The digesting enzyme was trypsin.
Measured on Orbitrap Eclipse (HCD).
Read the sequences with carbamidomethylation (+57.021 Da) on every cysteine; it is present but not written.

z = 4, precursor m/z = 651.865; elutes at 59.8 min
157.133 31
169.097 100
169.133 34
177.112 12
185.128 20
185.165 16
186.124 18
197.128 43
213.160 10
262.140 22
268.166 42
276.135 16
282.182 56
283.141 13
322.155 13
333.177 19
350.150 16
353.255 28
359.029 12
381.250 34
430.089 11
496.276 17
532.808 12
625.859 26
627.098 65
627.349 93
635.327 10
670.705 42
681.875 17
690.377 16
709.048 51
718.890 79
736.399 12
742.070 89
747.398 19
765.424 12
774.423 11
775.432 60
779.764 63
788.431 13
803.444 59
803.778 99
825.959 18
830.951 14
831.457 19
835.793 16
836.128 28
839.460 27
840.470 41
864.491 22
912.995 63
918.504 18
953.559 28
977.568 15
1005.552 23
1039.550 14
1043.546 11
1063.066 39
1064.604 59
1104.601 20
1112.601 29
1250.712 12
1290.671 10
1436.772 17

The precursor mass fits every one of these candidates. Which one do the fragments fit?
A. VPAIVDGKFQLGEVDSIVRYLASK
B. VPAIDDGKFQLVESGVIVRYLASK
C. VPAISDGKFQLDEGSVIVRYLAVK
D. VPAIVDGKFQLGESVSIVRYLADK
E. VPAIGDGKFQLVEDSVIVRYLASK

VPAIVDGKFQLGESVSIVRYLADK, listed as D. Matching b and y ions: 20 for A, 9 for B, 9 for C, 27 for D and 11 for E.

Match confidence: almost certain, 99%
Peaks accounted for: y2 at 262.140; y3 at 333.177; y6 at 765.424; y7 at 864.491; y8 at 977.568; y9 at 1064.604; y9²⁺ at 532.808; y11 at 1250.712; y11²⁺ at 625.859; y12²⁺ at 690.377; y13 at 1436.772; y13²⁺ at 718.890; y14²⁺ at 775.432; y15²⁺ at 839.460; y16²⁺ at 912.995; y18²⁺ at 1005.552; y18³⁺ at 670.705; y19²⁺ at 1063.066; y19³⁺ at 709.048; y20²⁺ at 1112.601; y20³⁺ at 742.070; y21³⁺ at 779.764; y22³⁺ at 803.444; y23³⁺ at 835.793; y23⁴⁺ at 627.098; b2 at 197.128; b3 at 268.166; b4 at 381.250; y15-NH3²⁺ at 830.951; a2 at 169.133; a4 at 353.255; AI-CO internal at 157.133; PA internal at 169.097; AI internal at 185.128; IV-CO internal at 185.165; GK internal at 186.124; IV internal at 213.160; FQ internal at 276.135; PAI internal at 282.182; PAIVD internal at 496.276; y23⁴⁺ 13C at 627.349; y22³⁺ 13C at 803.778; y15-NH3²⁺ 13C at 831.457; y23³⁺ 13C at 836.128